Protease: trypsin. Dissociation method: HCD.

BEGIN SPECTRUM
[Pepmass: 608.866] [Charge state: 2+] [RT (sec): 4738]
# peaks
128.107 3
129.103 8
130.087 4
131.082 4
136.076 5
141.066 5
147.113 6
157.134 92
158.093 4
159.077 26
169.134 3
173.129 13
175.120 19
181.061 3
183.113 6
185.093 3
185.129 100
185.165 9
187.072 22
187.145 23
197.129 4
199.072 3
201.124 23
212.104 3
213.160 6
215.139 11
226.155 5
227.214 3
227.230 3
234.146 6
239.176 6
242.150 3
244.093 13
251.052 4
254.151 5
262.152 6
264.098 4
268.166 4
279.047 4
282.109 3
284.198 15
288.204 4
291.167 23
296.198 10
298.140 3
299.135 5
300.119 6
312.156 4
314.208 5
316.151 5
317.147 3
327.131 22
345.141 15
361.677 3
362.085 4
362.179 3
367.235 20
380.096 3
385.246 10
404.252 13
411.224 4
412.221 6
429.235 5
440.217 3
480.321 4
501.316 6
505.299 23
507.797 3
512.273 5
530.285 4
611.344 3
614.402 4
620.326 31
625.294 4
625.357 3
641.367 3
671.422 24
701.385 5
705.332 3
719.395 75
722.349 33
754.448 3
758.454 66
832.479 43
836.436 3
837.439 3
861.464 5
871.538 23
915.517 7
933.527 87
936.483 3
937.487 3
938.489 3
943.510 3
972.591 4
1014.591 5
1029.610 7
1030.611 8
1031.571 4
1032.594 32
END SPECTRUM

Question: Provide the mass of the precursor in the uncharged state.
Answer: By the relation M = (m/z − 1.00728) × 2, M is 1215.717 Da.

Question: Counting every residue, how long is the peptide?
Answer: It has 12 residues.

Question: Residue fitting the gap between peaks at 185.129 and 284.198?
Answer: The interval measures 99.069 and matches valine (V), residue mass 99.068.

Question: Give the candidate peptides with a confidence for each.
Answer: ALVTIVDTLGSK
P(correct): 90%
Also possible: none found

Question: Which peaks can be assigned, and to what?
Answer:
185.129 → b2
157.134 → a2
933.527 → y9
719.395 → y7
832.479 → y8
1032.594 → y10
620.326 → y6
505.299 → y5
201.124 → internal VT
291.167 → y3
187.145 → internal TI-CO
367.235 → b4-H2O
284.198 → b3
173.129 → internal VT-CO
404.252 → y4
215.139 → internal TI
385.246 → b4
296.198 → internal LVT-H2O
185.165 → internal LV-CO
129.103 → y1-H2O
915.517 → y9-H2O
183.113 → internal VT-H2O
147.113 → y1
213.160 → internal LV
234.146 → y2
1014.591 → y10-H2O
316.151 → internal VDT
701.385 → y7-H2O
314.208 → internal LVT
429.235 → internal TIVD
197.129 → internal TI-H2O
130.087 → y1-NH3
480.321 → b5-H2O
298.140 → internal VDT-H2O
507.797 → y10-H2O++

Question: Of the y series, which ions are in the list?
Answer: y1, y2, y3, y4, y5, y6, y7, y8, y9 and y10.

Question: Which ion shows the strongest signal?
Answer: mz=185.129; ion=b2; description=the first 2 residues (AL), charge 1+